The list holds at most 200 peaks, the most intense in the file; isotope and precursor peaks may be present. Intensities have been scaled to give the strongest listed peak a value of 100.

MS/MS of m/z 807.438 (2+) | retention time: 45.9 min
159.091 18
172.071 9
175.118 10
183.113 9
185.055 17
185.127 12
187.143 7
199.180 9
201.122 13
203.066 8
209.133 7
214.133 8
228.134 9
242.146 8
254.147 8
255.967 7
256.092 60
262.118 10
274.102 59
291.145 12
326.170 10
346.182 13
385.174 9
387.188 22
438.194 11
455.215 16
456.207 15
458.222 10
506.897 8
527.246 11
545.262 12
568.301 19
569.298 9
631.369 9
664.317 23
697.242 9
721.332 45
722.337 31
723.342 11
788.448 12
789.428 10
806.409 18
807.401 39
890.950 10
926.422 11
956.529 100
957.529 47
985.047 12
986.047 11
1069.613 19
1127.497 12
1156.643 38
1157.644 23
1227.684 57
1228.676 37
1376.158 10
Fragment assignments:
m/z 631.369: y_5
m/z 956.529: y_8
m/z 1069.613: y_9
m/z 1156.643: y_10
m/z 1227.684: y_11
m/z 203.066: b_2
m/z 274.102: b_3
m/z 387.188: b_4
m/z 458.222: b_5
m/z 545.262: b_6
m/z 185.055: b_2-H2O
m/z 256.092: b_3-H2O
m/z 527.246: b_6-H2O
m/z 183.113: SL-H2O internal
m/z 185.127: AI internal
m/z 201.122: SL internal
m/z 326.170: PVE internal
m/z 455.215: PVEE internal
m/z 568.301: PVEEL internal
m/z 957.529: y_8 iso1
m/z 1157.644: y_10 iso1
Proposed peptide: DSAIASLPVEELIEK (secure)
Chemical formula: C71H120N16O26 | Intensity explained: 54% | Backbone bonds with an ion: 7 of 14 | Residues whose order the peaks leave open: D1-S2, P8-E10, E11-K15

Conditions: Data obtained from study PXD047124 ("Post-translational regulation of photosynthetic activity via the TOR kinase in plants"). This sample is of Nicotiana benthamiana origin. Sample details: material: leaf; treatment: biotin labelling; time: 30 min; extract: streptavidin enrichment of biotinylated proteins. Proteins were subjected to digestion with trypsin. Recorded with HCD fragmentation (instrument: Q Exactive).